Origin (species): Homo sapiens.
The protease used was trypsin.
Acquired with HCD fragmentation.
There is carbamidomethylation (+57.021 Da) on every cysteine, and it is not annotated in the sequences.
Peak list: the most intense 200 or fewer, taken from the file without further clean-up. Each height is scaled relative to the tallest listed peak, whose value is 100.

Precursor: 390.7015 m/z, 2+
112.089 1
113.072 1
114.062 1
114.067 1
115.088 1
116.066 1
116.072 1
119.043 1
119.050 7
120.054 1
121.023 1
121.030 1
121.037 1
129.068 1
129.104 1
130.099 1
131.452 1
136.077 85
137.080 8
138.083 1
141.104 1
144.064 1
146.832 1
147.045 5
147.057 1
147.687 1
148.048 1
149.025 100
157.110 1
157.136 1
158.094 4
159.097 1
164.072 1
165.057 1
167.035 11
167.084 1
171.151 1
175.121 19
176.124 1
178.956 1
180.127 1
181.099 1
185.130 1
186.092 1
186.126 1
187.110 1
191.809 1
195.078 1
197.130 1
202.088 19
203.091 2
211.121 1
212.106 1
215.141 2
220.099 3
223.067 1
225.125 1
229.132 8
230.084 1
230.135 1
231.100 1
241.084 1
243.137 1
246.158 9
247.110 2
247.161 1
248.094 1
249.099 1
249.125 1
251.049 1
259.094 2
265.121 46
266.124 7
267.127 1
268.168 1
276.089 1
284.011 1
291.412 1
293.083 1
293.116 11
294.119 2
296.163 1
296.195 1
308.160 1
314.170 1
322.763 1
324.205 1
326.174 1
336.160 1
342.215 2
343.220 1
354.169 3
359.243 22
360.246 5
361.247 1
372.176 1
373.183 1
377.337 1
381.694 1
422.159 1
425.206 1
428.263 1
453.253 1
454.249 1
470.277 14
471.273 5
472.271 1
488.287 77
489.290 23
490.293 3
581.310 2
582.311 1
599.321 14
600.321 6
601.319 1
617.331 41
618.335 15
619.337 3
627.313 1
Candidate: YEELAR (likely); YEEIAR (long shot)
These differ only by I and L, which have the same mass.
Precursor neutral mass: 779.388 Da
Interpreted peaks (top candidate): 136.077 (Imm-Y) | 488.287 (y4) | 265.121 (a2) | 617.331 (y5) | 489.290 (y4 isotope) | 359.243 (y3) | 175.121 (y1) | 618.335 (y5 isotope) | 599.321 (y5-H2O) | 470.277 (y4-H2O) | 293.116 (b2) | 246.158 (y2) | 229.132 (y2-NH3) | 137.080 (Imm-Y isotope) | 266.124 (a2 isotope) | 600.321 (y5-H2O isotope) | 360.246 (y3 isotope) | 158.094 (y1-NH3) | 490.293 (y4 2nd isotope) | 619.337 (y5 2nd isotope) | 294.119 (b2 isotope) | 342.215 (y3-NH3) | 259.094 (int. EE) | 215.141 (int. EL-CO) | 241.084 (int. EE-H2O) | 601.319 (y5-H2O 2nd isotope) | 176.124 (y1 isotope) | 243.137 (int. EL) | 230.135 (y2-NH3 isotope) | 247.161 (y2 isotope) | 157.110 (y1-H2O) | 422.159 (b3) | 185.130 (int. LA) | 112.089 (Imm-R-NH3) | 225.125 (int. EL-H2O) | 267.127 (a2 2nd isotope) | 343.220 (y3-NH3 isotope) | 157.136 (int. LA-CO) | 381.694 (prec-H2O++) | 361.247 (y3 2nd isotope) | 231.100 (int. EE-CO) | 159.097 (y1-NH3 isotope) | 138.083 (Imm-Y 2nd isotope)